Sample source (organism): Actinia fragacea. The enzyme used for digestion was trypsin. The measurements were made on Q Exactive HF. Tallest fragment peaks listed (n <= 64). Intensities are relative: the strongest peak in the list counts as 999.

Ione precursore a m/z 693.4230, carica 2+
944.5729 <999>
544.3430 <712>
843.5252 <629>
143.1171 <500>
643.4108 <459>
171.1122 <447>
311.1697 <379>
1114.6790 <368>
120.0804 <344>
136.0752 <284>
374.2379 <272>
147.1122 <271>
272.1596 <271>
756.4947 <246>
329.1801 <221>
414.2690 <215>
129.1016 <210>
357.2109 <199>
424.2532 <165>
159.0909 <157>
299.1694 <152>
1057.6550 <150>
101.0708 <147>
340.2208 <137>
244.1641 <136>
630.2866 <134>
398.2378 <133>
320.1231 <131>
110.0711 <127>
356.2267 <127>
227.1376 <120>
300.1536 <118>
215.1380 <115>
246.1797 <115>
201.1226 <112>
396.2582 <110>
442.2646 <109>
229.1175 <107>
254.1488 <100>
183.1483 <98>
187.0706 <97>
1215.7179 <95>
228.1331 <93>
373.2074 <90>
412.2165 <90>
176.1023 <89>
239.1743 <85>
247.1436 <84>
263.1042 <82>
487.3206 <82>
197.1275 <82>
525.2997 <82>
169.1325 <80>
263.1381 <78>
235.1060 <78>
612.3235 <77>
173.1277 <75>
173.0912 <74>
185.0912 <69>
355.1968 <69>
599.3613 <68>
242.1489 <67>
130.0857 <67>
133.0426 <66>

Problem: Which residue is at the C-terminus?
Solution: Lysine, K.

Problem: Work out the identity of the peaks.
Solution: y1 (147.1122), y2 (246.1797), y3 (374.2379), y4 (487.3206), y5 (544.3430), y6 (643.4108), y7 (756.4947), y8 (843.5252), y9 (944.5729), y10 (1057.6550), y11 (1114.6790), y12 (1215.7179), b2 (171.1122), b3 (272.1596), b4 (329.1801), b5 (442.2646), y1-H2O (129.1016), y1-NH3 (130.0857), y3-H2O (356.2267), y3-NH3 (357.2109), y12-H2O++ (599.3613), b3-H2O (254.1488), b4-H2O (311.1697), b5-H2O (424.2532), b6-H2O (525.2997), a2 (143.1171), a3 (244.1641), a5 (414.2690), int SL-CO (173.1277), int LT-H2O (197.1275), int SL (201.1226), int LT (215.1380), int QV (228.1331), int IQ (242.1489), int GIQ (299.1694), int TGLT (373.2074), int VGIQ (398.2378), imm(Q) (101.0708)

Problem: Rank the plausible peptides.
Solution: GLTGLTSLVGIQVK
Estimated probability: 99%

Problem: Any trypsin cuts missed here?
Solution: No, none.

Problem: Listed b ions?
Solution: b2, b3, b4 and b5.

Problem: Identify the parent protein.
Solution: 15-oxoprostaglandin 13-reductase (LOC116302321, A0A6P8IL17, Actinia tenebrosa), residues 139 to 152.

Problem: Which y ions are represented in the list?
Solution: y1, y2, y3, y4, y5, y6, y7, y8, y9, y10, y11 and y12.